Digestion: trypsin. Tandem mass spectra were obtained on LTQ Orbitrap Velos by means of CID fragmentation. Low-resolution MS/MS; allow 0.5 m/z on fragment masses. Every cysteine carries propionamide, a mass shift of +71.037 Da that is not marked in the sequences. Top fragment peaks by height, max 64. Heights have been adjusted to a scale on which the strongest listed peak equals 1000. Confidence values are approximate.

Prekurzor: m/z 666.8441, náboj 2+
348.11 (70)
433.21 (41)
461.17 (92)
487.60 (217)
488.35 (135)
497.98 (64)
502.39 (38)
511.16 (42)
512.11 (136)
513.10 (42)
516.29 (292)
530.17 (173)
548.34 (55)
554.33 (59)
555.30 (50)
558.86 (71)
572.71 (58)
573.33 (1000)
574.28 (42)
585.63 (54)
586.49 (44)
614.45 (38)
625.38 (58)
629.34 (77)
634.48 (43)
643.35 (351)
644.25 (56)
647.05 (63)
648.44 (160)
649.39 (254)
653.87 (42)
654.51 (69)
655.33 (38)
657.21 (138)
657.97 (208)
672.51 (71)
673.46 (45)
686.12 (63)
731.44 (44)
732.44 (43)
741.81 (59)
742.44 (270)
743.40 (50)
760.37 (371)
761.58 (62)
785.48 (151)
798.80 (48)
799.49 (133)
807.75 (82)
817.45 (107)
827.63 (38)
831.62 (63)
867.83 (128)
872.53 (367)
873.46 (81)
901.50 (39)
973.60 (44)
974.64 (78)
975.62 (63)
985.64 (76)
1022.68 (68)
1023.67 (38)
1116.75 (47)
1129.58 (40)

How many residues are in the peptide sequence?
It contains 14 residues.

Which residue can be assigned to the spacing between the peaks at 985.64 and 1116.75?
The step is 131.11; methionine (M) has residue mass 131.04 and matches it.

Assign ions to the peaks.
516.29 (y6) | 573.33 (y7) | 672.51 (y8) | 785.48 (y9) | 872.53 (y10) | 985.64 (y11) | 1116.75 (y12) | 558.86 (y12^2) | 348.11 (b3) | 461.17 (b4) | 548.34 (b5) | 760.37 (b7) | 817.45 (b8) | 1129.58 (b12) | 530.17 (b5-H2O) | 643.35 (b6-H2O) | 742.44 (b7-H2O) | 799.49 (b8-H2O) | 433.21 (a4) | 657.97 (precursor-H2O^2) | 574.28 (y7 M+1) | 644.25 (b6-H2O M+1) | 743.40 (b7-H2O M+1) | 873.46 (y10 M+1)

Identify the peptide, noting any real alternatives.
SEMLSIVGPSGAGK
Match probability: 99%